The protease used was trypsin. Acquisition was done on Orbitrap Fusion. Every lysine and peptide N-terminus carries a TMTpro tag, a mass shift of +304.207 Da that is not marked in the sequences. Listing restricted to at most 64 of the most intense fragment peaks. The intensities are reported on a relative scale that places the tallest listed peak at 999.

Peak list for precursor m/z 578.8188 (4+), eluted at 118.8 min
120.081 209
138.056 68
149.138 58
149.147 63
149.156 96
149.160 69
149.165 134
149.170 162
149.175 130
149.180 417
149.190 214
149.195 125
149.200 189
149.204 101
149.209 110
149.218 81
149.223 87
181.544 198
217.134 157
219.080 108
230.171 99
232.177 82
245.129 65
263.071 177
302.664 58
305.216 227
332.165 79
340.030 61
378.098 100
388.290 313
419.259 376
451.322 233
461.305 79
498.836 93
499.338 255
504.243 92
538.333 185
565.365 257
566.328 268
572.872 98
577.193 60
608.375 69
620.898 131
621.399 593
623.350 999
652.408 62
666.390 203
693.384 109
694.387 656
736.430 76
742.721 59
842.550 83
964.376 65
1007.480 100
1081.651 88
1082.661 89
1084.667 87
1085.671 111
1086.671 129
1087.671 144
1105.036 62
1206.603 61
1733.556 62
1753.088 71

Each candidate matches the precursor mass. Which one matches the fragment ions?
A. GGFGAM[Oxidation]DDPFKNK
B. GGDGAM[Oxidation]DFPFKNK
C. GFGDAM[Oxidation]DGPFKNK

Select A (GGFGAM[Oxidation]DDPFKNK).

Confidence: 99%
Identified fragments: {"623.350": "b4+", "694.387": "b5+", "621.399": "y5++", "419.259": "b2+", "566.328": "b3+", "565.365": "y2+", "499.338": "y3++", "451.322": "y1+", "305.216": "tag ion", "120.081": "imm F", "666.390": "a5+", "538.333": "a3+", "263.071": "internal M[Oxidation]D", "217.134": "internal PF-CO", "219.080": "internal AM[Oxidation]", "1007.480": "b8-CH4SO+", "378.098": "internal M[Oxidation]DD", "572.872": "y4++", "736.430": "y7++", "245.129": "internal PF"}